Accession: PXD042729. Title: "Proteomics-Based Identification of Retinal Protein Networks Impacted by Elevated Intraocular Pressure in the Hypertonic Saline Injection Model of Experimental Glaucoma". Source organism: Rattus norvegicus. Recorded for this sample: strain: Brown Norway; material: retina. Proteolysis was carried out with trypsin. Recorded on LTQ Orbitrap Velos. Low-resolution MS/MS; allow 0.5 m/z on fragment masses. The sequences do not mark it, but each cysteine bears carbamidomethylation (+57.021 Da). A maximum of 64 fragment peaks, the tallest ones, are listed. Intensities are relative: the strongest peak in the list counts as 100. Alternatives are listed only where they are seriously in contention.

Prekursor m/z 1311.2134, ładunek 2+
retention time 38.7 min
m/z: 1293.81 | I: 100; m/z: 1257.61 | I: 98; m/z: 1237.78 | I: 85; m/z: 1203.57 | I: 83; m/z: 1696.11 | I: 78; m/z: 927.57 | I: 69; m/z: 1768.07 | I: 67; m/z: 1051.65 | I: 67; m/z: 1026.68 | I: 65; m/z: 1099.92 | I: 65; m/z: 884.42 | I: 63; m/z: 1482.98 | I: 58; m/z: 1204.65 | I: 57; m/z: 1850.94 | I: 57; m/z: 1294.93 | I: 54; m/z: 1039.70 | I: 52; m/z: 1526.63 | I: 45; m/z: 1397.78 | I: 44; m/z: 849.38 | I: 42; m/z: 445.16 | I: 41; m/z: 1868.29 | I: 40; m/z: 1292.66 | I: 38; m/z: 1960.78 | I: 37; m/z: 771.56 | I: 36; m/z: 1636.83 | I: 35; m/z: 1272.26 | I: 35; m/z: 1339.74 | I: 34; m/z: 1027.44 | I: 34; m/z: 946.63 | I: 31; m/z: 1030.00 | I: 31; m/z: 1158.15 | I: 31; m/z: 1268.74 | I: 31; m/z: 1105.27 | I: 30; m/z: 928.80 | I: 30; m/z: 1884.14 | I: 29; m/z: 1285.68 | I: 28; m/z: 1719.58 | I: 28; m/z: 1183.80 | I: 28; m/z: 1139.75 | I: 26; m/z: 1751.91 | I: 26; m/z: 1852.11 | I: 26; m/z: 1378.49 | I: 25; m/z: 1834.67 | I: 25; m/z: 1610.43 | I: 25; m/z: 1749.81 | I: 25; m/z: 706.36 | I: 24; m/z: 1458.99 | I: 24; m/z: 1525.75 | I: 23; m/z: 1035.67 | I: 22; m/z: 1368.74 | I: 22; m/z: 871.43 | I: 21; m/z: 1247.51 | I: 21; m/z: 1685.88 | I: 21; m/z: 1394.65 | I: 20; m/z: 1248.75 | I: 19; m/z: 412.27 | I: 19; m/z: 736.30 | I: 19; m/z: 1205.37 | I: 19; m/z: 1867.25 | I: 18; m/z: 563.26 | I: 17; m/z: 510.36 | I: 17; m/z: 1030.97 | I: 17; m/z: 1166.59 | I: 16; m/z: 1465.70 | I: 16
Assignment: NVLSMPIVNKKEEIVGVATFYNR, 0.99
Chemical formula: C118H193N31O34S
Error: +2.9 ppm
Matched intensity: 17%
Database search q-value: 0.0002
Measured neutral mass: 2620.412 Da
Order taken from the database: N1-I7, N9-K11, G16-V17, A18-R23
What each peak is: y8 = 927.57, y15 = 1768.07, y9 = 1026.68, b13 = 1482.98, y12 = 1397.78, y6 = 771.56, y11 = 1268.74, y10 = 1139.75, y16 = 1867.25